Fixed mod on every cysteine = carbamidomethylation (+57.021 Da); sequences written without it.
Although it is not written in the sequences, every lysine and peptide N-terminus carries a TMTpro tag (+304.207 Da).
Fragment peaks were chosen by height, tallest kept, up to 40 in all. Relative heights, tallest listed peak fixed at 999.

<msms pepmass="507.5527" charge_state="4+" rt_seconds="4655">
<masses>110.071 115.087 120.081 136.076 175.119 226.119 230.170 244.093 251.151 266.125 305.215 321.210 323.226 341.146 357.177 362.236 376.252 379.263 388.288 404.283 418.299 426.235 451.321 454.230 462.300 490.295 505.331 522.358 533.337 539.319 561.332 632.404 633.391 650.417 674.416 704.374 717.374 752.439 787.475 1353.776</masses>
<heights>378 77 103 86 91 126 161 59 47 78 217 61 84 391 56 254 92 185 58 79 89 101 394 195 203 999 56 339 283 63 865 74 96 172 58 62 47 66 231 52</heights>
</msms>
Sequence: GQALPQDLLHQAK
Reliability: 99%
Other candidates: -
Chemical formula: C78[13C]14H153N21[15N]4O25 | Theoretical neutral mass: 2026.1821 Da | Intensity explained: 80% | Cleavages seen: 8 of 12 | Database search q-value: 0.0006 | Species: Mus musculus | Neutral mass: 2026.182 Da | Order not shown by the fragments: P5-L9
Fragment ions: 110.07 is imm(H) | 226.12 is PQ internal | 244.09 is QD internal | 251.15 is LH internal | 266.13 is HQ internal | 305.22 is whole tag | 341.15 is PQD internal | 357.18 is QDL internal | 362.24 is b1 | 451.32 is y1 | 454.23 is LPQD internal | 462.30 is a2 | 490.30 is b2 | 505.33 is y2-NH3 | 522.36 is y2 | 533.34 is a3 | 561.33 is b3 | 632.40 is y3-H2O | 633.39 is y3-NH3 | 650.42 is y3 | 674.42 is b4 | 704.37 is PQDLLH internal | 787.48 is y4 | 1353.78 is y9

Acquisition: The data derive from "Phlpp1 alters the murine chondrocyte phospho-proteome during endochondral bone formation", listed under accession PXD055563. In terms of species, the sample is from Mus musculus. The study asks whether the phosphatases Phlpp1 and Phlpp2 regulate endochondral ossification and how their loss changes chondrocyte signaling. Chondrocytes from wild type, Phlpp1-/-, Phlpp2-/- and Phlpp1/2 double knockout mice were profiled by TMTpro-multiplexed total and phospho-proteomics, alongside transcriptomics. Conditions of this sample: material: chondrocytes; extract: total protein (unenriched); fraction: 08. Protein digestion was performed with trypsin. Data acquired on Orbitrap Fusion Lumos.